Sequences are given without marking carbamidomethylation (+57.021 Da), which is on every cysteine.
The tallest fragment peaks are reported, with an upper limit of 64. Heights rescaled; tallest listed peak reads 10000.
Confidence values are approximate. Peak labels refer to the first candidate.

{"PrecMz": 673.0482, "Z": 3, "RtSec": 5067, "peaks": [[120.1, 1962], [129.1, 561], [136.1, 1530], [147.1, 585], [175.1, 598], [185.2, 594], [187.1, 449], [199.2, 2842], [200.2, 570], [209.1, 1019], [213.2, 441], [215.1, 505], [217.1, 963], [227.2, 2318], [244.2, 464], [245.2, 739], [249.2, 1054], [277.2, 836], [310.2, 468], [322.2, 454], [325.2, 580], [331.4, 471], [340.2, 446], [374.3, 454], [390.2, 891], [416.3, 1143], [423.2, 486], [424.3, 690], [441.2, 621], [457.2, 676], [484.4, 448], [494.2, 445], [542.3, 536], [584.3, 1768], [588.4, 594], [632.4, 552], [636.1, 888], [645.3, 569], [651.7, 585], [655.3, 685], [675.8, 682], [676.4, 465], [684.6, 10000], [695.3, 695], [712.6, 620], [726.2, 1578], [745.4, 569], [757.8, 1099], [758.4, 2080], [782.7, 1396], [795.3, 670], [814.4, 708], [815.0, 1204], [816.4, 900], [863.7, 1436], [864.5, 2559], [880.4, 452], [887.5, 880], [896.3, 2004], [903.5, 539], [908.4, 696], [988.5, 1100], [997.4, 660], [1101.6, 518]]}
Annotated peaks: 175.1 = y1+; 416.3 = y3+; 636.1 = y10++; 684.6 = y11++; 757.8 = y12++; 814.4 = y13++; 896.3 = y14++; 227.2 = b2+; 390.2 = b3+; 695.3 = b11++; 632.4 = b5-H2O+; 199.2 = a2+; 816.4 = a7+; 209.1 = b2-H2O+ or y3++; 136.1 = imm Y
Candidates:
  LIYLM[Oxidation]PPYIIRPDQLR (prob. 0.99)
Modifications: oxidation on M5
Elemental formula: C95H153N23O23S
Calculated monoisotopic mass: 2016.1230 Da
Precursor mass error: -0.1 ppm
Intensity explained: 41%
Bond coverage: 8 of 15
Neutral mass: 2016.123 Da
Residues the ladder does not order: P7-R11, P12-D13, Q14-L15

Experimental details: Species sampled: Salmonella phage SPN3US. The proteins were cleaved with trypsin. Note that the instrument was Orbitrap Fusion Lumos. The fragment scans are low resolution (about ±0.5 m/z).